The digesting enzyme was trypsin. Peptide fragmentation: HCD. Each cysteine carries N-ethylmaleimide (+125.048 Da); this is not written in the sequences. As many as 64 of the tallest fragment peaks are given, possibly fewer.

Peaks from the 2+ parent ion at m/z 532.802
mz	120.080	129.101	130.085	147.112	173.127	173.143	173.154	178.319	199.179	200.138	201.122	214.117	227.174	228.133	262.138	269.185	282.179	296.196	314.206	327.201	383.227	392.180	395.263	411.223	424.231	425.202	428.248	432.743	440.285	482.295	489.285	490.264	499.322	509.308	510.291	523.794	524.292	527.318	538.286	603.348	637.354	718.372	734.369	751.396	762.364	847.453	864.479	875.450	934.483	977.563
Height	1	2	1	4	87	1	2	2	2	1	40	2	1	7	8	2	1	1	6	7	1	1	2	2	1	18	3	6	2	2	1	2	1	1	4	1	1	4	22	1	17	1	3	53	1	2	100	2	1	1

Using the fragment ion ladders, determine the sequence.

A precursor at m/z 532.802 with charge 2+ means a neutral mass of 1063.589 Da.

Here is the y series, read from the C-terminus and starting from water plus a proton (19.018):
y1 147.112: +128.094 = K
y2 262.138: +115.026 = D
y3 425.202: +163.064 = Y
y4 538.286: +113.084 = L/I
y5 637.354: +99.068 = V
y6 751.396: +114.042 = N
y7 864.479: +113.083 = L/I
y8 977.563: +113.084 = L/I
Taking the last y ion from MH+ leaves 87.03 = S

The b series goes from the N-terminus, and its starting value is a proton (1.007):
b2 201.122: +200.115 = a gap, perhaps L/I + S, or T + V
b3 314.206: +113.084 = L/I
b4 428.248: +114.042 = N
b5 527.318: +99.070 = V

The matching peptide is SLLNVLYDK; 1063.591 Da is its calculated mass. Telling L from I takes more than these masses.

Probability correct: 0.99
Peak identities:
129.101,y1-H2O
130.085,y1-NH3
147.112,y1
173.127,a2
199.179,int. LL-CO
200.138,int. LN-CO
201.122,b2
214.117,int. NV
227.174,int. LL
228.133,int. LN
262.138,y2
296.196,b3-H2O
314.206,b3
327.201,int. LNV
392.180,int. LYD
411.223,b4-NH3
424.231,y7-NH3²⁺
425.202,y3
428.248,b4
432.743,y7²⁺
440.285,int. LLNV
489.285,y8²⁺
490.264,int. NVLY
499.322,a5
509.308,b5-H2O
510.291,b5-NH3
523.794,precursor-H2O²⁺
524.292,precursor-NH3²⁺
527.318,b5
538.286,y4
637.354,y5
734.369,y6-NH3
751.396,y6
847.453,y7-NH3
864.479,y7
977.563,y8